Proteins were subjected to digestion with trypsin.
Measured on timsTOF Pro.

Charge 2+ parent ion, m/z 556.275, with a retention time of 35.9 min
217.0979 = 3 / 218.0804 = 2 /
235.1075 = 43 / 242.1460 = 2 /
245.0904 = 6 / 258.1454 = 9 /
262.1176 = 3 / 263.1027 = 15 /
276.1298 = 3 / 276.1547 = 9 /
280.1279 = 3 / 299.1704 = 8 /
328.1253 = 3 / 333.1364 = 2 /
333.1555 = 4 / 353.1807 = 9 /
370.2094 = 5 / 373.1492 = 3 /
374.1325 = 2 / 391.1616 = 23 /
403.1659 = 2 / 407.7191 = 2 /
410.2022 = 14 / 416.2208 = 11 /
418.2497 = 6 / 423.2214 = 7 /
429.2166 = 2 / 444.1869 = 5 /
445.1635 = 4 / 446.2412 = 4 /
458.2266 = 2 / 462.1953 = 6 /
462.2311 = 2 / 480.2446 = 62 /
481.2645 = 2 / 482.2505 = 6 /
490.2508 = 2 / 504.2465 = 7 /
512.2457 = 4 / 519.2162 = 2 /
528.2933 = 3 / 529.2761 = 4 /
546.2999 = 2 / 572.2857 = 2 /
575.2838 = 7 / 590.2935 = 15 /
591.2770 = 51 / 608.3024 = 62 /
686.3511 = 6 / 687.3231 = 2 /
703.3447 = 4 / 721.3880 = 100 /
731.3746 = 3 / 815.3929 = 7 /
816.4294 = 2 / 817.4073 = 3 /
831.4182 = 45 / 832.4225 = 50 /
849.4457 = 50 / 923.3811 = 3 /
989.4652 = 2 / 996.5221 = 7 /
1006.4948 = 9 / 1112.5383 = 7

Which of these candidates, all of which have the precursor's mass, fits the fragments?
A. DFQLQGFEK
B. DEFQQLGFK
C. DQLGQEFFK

Choice A (DFQLQGFEK).

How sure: almost certain, 99%
Fragment annotation:
a2: 235.1075
b2-H2O: 245.0904
y2-H2O: 258.1454
b2: 263.1027
y2: 276.1547
internal-LQG: 299.1704
internal-QGF: 333.1555
internal-QLQ: 370.2094
b3-H2O: 373.1492
b3-NH3: 374.1325
b3: 391.1616
y7-H2O++: 416.2208
y3: 423.2214
internal-LQGF: 446.2412
internal-QGFE: 462.1953
y4-H2O: 462.2311
y4: 480.2446
y8-NH3++: 490.2508
b4: 504.2465
y5-H2O: 590.2935
y5-NH3: 591.2770
y5: 608.3024
y6: 721.3880
y7-NH3: 832.4225
y7: 849.4457
y8: 996.5221